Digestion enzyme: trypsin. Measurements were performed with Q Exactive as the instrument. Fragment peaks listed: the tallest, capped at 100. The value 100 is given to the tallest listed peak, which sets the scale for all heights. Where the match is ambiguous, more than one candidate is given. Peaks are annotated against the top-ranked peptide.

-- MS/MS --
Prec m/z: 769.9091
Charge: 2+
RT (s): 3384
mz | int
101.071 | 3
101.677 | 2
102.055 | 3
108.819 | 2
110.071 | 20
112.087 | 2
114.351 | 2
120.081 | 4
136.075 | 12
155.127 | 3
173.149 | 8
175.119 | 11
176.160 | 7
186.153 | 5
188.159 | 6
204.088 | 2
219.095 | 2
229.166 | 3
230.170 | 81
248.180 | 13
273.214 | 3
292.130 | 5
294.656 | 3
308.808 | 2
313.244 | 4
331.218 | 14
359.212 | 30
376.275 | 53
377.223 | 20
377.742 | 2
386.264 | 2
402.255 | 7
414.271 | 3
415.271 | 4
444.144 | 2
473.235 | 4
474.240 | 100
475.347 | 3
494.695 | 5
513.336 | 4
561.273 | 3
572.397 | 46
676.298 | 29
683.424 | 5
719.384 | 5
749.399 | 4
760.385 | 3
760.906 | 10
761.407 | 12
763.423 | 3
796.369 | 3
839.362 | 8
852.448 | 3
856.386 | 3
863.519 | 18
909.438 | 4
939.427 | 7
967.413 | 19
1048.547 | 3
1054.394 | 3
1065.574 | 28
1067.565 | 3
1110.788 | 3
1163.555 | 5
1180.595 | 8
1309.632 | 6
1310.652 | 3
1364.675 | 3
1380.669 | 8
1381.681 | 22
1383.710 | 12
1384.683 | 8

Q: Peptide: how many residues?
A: It contains 9 residues.

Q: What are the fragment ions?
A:
* 376.275 = y(1)
* 475.347 = y(2)
* 572.397 = y(3)
* 863.519 = y(5)
* 1065.574 = y(7)
* 1180.595 = y(8)
* 359.212 = b(1)
* 474.240 = b(2)
* 561.273 = b(3)
* 676.298 = b(4)
* 839.362 = b(5)
* 967.413 = b(6)
* 1163.555 = b(8)
* 683.424 = y(4)-NH3
* 1048.547 = y(7)-NH3
* 331.218 = a(1)
* 939.427 = a(6)
* 760.906 = parent-H2O²⁺
* 292.130 = int YQ
* 101.071 = immonium Q
* 102.055 = immonium E
* 136.075 = immonium Y
* 230.170 = tag ion
* 761.407 = parent-H2O²⁺ iso1

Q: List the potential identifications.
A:
1) [+229.1629]-EN[+0.9840]SDYQPVK[+229.1629] - secure, 99%